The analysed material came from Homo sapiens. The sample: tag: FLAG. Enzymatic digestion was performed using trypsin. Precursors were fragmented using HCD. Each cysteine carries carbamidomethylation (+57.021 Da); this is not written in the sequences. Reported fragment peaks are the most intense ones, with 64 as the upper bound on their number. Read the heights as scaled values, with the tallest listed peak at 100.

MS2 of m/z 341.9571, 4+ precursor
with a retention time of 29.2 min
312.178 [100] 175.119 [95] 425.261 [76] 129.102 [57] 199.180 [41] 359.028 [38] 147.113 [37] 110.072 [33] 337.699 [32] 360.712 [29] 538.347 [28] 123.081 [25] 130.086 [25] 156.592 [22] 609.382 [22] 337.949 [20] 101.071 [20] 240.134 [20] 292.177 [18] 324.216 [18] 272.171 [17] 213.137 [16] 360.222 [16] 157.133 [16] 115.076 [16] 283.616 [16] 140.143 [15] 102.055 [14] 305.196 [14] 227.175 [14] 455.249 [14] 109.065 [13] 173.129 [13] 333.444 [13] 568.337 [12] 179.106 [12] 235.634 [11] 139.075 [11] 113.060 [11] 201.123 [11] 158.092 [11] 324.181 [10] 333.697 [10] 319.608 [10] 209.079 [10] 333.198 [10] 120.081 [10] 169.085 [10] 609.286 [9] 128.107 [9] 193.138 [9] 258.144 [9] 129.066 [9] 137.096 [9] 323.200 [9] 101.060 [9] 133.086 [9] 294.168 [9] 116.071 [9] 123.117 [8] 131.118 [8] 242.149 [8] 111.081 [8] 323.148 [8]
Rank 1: KEKELQALLHR [very high, 99%]
Modifications: none
Chemical formula: C60H105N19O17
Cleavages seen: 6 of 10
Protein match: Mitogen-activated protein kinase kinase kinase 5 (MAP3K5, Q99683)
Protein's organism: Homo sapiens
Neutral mass: 1363.799 Da
Assignments:
175.119,y1
312.178,y2
156.592,y2^2+
425.261,y3
213.137,y3^2+
538.347,y4
609.382,y5
305.196,y5^2+
258.144,b2
158.092,y1-17
294.168,y2-18
360.712,y6-17^2+
240.134,b2-18
337.699,parent-17^4+
199.180,internal-LL-28
227.175,internal-LL
242.149,internal-LQ
101.071,imm. Q
102.055,imm. E
110.072,imm. H
337.949,parent-17^4+ 13C